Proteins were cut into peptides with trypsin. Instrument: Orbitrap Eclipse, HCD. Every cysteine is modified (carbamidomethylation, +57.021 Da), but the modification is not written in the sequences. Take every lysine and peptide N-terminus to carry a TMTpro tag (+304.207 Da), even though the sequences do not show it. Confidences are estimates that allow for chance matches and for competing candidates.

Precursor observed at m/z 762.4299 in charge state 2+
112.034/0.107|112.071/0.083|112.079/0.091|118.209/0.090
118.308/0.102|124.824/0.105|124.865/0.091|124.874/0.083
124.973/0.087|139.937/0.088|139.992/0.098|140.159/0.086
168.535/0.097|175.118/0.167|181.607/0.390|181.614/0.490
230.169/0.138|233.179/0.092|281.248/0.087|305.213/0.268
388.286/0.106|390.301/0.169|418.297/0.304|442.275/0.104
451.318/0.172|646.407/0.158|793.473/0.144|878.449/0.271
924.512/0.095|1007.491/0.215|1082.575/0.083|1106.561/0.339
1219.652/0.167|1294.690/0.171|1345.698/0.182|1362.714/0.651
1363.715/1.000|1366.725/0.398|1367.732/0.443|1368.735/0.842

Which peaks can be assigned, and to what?
175.118 [y1]; 442.275 [y4]; 878.449 [y8]; 1007.491 [y9]; 1106.561 [y10]; 418.297 [b1]; 646.407 [b3]; 793.473 [b4]; 924.512 [b5]; 1082.575 [b7]; 390.301 [a1]; 305.213 [intact tag]

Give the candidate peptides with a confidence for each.
LVEFMASGPIR
Posterior probability: 99%

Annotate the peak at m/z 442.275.
What appears at m/z 442.275 is y4, namely the last 4 residues (GPIR), charge 1+.

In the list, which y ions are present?
y1, y4, y8, y9 and y10.

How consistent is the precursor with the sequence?
A theoretical m/z of 762.4324 puts the error at -3.3 ppm.